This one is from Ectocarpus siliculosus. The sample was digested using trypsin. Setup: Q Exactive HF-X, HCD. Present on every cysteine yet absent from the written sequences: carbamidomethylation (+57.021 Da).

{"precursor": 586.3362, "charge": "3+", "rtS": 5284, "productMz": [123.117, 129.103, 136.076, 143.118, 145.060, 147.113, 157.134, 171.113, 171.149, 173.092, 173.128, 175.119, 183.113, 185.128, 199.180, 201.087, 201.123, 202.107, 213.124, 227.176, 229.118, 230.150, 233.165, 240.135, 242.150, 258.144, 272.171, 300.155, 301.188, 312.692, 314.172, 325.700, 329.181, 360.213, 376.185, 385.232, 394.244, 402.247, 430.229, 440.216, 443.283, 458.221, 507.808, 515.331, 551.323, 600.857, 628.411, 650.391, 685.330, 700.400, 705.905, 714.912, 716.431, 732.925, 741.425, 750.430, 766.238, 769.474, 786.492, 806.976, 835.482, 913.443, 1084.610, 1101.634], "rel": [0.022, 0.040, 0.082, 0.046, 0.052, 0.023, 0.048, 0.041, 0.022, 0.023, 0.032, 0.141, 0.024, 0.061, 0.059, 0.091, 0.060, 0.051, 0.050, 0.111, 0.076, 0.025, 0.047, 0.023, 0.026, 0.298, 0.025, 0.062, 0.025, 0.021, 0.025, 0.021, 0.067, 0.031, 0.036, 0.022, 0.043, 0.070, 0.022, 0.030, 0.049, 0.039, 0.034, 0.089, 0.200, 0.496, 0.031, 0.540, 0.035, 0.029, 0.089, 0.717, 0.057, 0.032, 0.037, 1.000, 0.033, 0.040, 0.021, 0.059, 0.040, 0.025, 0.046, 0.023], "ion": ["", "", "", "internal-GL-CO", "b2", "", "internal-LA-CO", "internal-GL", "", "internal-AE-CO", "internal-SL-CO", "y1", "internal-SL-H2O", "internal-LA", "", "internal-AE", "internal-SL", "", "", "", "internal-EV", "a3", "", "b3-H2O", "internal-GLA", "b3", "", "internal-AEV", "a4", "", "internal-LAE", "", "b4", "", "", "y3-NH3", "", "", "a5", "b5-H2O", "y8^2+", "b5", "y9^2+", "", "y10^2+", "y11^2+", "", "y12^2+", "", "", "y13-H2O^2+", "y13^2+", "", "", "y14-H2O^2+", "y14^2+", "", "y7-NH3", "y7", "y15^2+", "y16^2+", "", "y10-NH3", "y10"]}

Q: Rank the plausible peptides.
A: SGLAEVVSEVSLALARR, probability 99%

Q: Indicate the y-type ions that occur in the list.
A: y1, y7, y8, y9, y10, y11, y12, y13, y14, y15 and y16.